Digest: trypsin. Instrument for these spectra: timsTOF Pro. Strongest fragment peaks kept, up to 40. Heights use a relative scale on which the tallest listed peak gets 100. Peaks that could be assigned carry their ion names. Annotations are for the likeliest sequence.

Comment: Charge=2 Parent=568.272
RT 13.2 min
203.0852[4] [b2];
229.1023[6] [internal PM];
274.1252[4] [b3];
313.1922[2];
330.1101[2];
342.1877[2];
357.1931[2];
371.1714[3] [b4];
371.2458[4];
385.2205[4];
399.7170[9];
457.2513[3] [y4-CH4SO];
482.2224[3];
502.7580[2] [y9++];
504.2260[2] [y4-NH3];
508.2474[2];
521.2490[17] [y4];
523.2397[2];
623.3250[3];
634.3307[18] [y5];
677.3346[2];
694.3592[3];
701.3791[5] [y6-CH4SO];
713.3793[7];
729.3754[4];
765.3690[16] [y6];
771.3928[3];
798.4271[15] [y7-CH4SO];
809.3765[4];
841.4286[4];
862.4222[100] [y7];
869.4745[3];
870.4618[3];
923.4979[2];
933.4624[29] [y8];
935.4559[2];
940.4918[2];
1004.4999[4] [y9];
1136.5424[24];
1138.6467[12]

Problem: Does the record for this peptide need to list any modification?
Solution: Yes, the peptide bears oxidation on M8.

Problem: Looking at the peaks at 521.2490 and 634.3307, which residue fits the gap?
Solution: Gap 113.0817: leucine or isoleucine (L/I), residue mass 113.0841.

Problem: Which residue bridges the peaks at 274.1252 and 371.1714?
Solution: Difference 97.0462, in line with proline (P) (residue mass 97.0528).

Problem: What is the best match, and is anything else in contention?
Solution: MAAPMIQM[Oxidation]AR
Certainty: 99%
Other possibilities: -

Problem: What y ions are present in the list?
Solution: y4, y5, y6, y7, y8 and y9.

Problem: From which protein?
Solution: Uncharacterized protein (Amuc_0513, B2UNY1), residues 519 to 528.